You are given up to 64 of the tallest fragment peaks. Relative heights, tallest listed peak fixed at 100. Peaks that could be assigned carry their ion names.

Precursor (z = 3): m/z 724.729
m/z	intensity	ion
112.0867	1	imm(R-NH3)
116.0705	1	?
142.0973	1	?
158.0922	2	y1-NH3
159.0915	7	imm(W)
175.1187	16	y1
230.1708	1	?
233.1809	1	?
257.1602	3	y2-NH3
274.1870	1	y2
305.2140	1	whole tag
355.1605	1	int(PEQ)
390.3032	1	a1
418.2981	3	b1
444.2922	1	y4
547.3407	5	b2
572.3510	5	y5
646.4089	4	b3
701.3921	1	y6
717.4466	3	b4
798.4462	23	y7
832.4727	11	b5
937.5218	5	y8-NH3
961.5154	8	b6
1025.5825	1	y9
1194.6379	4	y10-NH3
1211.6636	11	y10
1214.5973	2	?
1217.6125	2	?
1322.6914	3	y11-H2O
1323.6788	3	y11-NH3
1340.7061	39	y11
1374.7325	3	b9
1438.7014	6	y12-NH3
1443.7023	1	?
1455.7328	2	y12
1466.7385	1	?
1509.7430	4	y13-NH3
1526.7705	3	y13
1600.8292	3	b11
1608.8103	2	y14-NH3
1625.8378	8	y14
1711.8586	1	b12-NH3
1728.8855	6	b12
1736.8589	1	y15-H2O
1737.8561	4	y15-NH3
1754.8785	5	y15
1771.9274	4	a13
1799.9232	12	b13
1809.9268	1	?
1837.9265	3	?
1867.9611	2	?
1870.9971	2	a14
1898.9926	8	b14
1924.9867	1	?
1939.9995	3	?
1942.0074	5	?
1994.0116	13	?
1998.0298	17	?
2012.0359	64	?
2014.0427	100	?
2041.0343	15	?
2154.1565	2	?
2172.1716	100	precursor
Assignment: (+304.21)-LEVADEWARPEQAVVR
Chance of being right: 0.99
Mods: a TMTpro tag on the N-terminus
Molecular formula: C90[13C]7H155N25[15N]2O29
Bond coverage: 14 of 15
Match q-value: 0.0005
Observed mass: 2171.165 Da
Stretches of unproven order: A8-R9

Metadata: Taxonomy: Rattus norvegicus. Recorded for this sample: material: hippocampus; time: aged (70 weeks old at start); tmt mix: ethanol gavage and water gavage rats; fraction: 19. Digested with trypsin. Note that the instrument was Q Exactive HF.